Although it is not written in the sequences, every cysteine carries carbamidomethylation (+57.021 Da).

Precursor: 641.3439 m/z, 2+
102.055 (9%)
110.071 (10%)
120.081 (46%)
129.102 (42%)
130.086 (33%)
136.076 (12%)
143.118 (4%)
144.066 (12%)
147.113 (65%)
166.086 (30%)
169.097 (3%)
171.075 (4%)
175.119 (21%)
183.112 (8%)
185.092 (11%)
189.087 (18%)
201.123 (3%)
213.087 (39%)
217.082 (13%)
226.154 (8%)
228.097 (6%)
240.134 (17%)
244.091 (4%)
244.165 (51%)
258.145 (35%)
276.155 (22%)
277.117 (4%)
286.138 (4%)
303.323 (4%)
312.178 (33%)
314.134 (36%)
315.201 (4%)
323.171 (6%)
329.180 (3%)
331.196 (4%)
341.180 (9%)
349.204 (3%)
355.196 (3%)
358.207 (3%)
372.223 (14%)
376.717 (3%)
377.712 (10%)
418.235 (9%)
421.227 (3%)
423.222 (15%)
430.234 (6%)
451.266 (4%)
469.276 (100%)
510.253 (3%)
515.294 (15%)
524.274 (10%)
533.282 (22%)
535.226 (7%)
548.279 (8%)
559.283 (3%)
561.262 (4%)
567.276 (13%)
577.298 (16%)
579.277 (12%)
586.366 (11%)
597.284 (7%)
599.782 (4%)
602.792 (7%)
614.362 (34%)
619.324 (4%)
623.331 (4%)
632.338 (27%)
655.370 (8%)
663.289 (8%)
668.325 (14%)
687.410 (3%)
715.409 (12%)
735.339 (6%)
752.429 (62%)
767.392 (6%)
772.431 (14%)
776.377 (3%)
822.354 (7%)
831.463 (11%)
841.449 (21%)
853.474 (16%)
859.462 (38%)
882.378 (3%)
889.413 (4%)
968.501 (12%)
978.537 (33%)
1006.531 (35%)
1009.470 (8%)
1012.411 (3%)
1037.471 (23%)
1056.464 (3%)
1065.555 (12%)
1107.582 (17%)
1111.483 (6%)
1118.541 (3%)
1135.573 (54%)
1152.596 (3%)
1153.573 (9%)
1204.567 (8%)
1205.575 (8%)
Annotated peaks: imm(E) 102.06; imm(F) 120.08; y1-H2O 129.10; y1-NH3 130.09; y1 147.11; y2-H2O 258.15; y2 276.16; b7-H2O++ 349.20; b7++ 358.21; b8-H2O++ 377.71; b9-H2O++ 421.23; y3 423.22; b9++ 430.23; y4 510.25; b5 515.29; b11-H2O++ 559.28; y5 567.28; a6 586.37; b6 614.36; precursor-H2O++ 632.34; y6 668.33; a7 687.41; b7 715.41; y7 767.39; b8 772.43; a9 831.46; b9-H2O 841.45; b9 859.46; a10 978.54; b10 1006.53; a11 1107.58; b11-NH3 1118.54; b11 1135.57
Shortlist:
  RATSVVTGSFEK, probability 99%
Modified residues: none
Monoisotopic mass: 1280.6725 Da
Cleavages seen: 7 of 11
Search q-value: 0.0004
Apparently also in the isolation window: DTPDTPSVPPQK/2 at m/z 641.32, with b2 217.08; b3 314.13; y3 372.22; y4 469.28; y7 752.43; y8 853.47; y9 968.50; y10 1065.56

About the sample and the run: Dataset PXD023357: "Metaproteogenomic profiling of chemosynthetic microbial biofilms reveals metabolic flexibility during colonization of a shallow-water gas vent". Recorded for this sample: organism: microbial mat metagenome (Epsilon- and Gammaproteobacteria); material: filamentous microbial biofilm; setting: shallow-water marine gas vent, about 3 m depth; extract: total protein, Laemmli buffer and urea, in-gel trypsin digest; method: label-free nanoLC-MS/MS, C18, Q Exactive HF, data-dependent acquisition. Digest: trypsin.